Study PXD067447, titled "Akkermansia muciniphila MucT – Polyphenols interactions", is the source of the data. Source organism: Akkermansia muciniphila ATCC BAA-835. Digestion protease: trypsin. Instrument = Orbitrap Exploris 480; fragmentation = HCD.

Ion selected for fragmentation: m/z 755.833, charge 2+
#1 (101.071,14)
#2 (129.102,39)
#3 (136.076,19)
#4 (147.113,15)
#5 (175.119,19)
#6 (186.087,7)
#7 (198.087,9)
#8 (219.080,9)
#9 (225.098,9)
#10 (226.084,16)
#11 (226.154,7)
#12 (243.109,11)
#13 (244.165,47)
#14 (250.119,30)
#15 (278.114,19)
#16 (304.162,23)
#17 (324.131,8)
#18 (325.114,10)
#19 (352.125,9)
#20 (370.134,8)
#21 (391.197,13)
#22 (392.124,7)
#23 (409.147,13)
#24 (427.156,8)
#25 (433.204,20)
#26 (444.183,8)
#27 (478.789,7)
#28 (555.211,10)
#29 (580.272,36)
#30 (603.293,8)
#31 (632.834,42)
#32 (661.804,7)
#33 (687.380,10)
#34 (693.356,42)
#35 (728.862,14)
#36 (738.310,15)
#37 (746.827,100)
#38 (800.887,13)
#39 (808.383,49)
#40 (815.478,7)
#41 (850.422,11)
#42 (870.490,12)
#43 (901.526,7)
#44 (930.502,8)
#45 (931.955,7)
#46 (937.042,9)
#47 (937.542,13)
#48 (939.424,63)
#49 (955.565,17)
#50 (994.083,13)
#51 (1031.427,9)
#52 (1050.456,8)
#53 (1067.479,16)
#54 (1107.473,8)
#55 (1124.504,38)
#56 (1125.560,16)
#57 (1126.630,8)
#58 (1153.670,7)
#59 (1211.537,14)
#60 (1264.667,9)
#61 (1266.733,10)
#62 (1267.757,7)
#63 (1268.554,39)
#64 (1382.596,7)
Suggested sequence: QNGSGQMDLFEER (99%)
Modifications: none | Elemental formula: C61H95N19O24S | Calculated monoisotopic mass: 1509.6518 Da | Explained intensity: 51% | Bond coverage: 12 of 12 | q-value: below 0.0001 | Observed mass: 1509.651 Da
Interpreted peaks:
101.071,a1
175.119,y1
186.087,internal GQ
225.098,b2-H2O
226.084,b2-NH3
243.109,b2
304.162,y2
370.134,b4-NH3
427.156,b5-NH3
433.204,y3
444.183,b5
555.211,b6-NH3
580.272,y4
693.356,y5
746.827,precursor-H2O(2+)
808.383,y6
939.424,y7
1050.456,y8-NH3
1067.479,y8
1107.473,y9-NH3
1124.504,y9
1211.537,y10
1268.554,y11
1382.596,y12
Apparently also in the isolation window: LSMRDPESDKYVGSPENWDKAEQALR, charge 4, m/z 756.12; its peaks: b5 603.293, y6 687.380, y7 815.478, y8 930.502